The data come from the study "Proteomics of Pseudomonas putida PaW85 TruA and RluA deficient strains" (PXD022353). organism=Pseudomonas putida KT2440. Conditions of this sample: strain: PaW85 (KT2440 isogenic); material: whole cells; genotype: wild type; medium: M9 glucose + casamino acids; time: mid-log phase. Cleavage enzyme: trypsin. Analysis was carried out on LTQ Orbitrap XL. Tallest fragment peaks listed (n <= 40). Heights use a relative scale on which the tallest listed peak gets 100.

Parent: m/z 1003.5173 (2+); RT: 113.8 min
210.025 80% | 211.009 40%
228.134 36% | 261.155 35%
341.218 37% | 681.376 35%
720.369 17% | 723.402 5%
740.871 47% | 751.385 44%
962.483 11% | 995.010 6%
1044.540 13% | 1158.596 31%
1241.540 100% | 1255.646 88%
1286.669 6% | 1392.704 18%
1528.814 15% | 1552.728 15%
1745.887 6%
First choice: GAVLIC[Carbamidomethyl]HPNPVQGGTMLNK, very strong
Chemical formula: C86H144N26O25S2
Calculated monoisotopic mass: 2005.0237 Da
Error: -1.8 ppm
Share of listed intensity explained: 53%
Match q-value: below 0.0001
Species: Pseudomonas putida
Precursor neutral mass: 2005.020 Da
Order taken from the database: G1-V3, P8-N9, P10-V11, G13-L17, N18-K19
Matched peaks: b3 228.134 | y2 261.155 | b4 341.218 | y7 720.369 | b7 751.385 | b9 962.483 | prec-NH3 2+ 995.010 | y10 1044.540 | b11 1158.596 | y12 1255.646 | b12 1286.669 | y13 1392.704 | y14 1552.728 | b17 1745.887